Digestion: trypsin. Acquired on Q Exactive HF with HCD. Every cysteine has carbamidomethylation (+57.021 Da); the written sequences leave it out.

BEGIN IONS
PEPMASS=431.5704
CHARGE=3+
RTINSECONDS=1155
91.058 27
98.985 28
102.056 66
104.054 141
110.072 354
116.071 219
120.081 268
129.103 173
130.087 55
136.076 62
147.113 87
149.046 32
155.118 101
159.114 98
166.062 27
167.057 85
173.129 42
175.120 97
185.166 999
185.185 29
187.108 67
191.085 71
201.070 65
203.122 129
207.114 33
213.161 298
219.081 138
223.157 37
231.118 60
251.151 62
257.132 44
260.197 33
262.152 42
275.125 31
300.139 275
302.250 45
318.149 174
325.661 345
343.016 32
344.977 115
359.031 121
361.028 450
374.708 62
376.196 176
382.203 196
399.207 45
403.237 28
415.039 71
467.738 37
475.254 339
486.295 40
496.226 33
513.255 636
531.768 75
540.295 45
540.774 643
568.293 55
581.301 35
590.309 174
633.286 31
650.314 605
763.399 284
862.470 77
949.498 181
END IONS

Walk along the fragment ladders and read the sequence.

Precursor m/z 431.5704 at 3+ works out to 1291.689 Da neutral mass.

y series | from C-terminus | start H2O + H+ (19.018):
y1 175.120: +156.102 = R
y2 262.152: +87.032 = S
y3 376.196: +114.044 = N
y4 513.255: +137.059 = H
y5 650.314: +137.059 = H
y6 763.399: +113.085 = L/I
y7 862.470: +99.071 = V
y8 949.498: +87.028 = S
Mass difference, last y ion to MH+: 343.20 = a stretch that the mass alone does not identify

These steps get as far as <343.20>SVLHHNSR, leaving the gaps open. L is written for L/I.

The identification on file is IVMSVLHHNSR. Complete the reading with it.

IVM accounts for the 343.20 gap (calc. 343.193).
The peptide's calculated mass is 1291.682 Da.

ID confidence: near certain, 99%
Fragment assignments:
175.120: y1
262.152: y2
376.196: y3
513.255: y4
257.132: y4(2+)
650.314: y5
325.661: y5(2+)
763.399: y6
382.203: y6(2+)
862.470: y7
949.498: y8
475.254: y8(2+)
540.774: y9(2+)
590.309: y10(2+)
213.161: b2
496.226: y4-NH3
633.286: y5-NH3
531.768: y9-H2O(2+)
581.301: y10-H2O(2+)
185.166: a2
159.114: int(SV-CO)
187.108: int(SV)
191.085: int(MS-CO)
201.070: int(MS-H2O)
203.122: int(VM-CO)
219.081: int(MS)
223.157: int(LH-CO)
231.118: int(VM)
251.151: int(LH)
275.125: int(HH)
300.139: int(VMS-H2O)
318.149: int(VMS)
104.054: imm M
110.072: imm H